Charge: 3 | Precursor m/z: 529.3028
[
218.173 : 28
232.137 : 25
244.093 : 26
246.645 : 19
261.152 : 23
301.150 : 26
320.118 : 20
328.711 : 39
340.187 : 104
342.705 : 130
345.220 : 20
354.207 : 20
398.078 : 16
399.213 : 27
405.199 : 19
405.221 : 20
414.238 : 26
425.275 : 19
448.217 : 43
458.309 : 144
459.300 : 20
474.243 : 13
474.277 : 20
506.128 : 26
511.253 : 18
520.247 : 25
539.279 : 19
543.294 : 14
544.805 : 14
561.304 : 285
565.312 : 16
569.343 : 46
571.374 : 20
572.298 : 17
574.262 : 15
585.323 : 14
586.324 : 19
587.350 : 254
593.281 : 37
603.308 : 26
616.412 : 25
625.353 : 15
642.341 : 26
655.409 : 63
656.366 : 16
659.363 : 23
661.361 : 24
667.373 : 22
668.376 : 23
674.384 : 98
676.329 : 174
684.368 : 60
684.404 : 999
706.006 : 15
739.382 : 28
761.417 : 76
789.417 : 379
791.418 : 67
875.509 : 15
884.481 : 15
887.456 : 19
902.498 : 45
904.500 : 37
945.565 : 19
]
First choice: DIKDFGLIPEIIGR, probability 0.99
PTMs: none; Monoisotopic mass: 1584.8875 Da; Precursor mass error: -0.6 ppm; Explained intensity: 63%; Protein: ATP-dependent Clp protease ATP-binding subunit ClpX (clpX, A0A1J7BT48); Residues: 286-299; Species: Flavobacterium johnsoniae; Precursor neutral mass: 1584.887 Da
Ions assigned:
232.137 y2
301.150 b5-H2O(2+)
340.187 b3-NH3
342.705 y6(2+)
345.220 y3
448.217 int KDFG
458.309 y4
569.343 y5-H2O
587.350 y5
667.373 y6-NH3
676.329 b6
684.404 y6
761.417 a7
789.417 b7
884.481 b8-H2O
902.498 b8

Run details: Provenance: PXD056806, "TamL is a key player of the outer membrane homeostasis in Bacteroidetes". organism=Flavobacterium johnsoniae. The sample: medium: CYE medium. The digestion used trypsin. Data acquired on timsTOF Pro.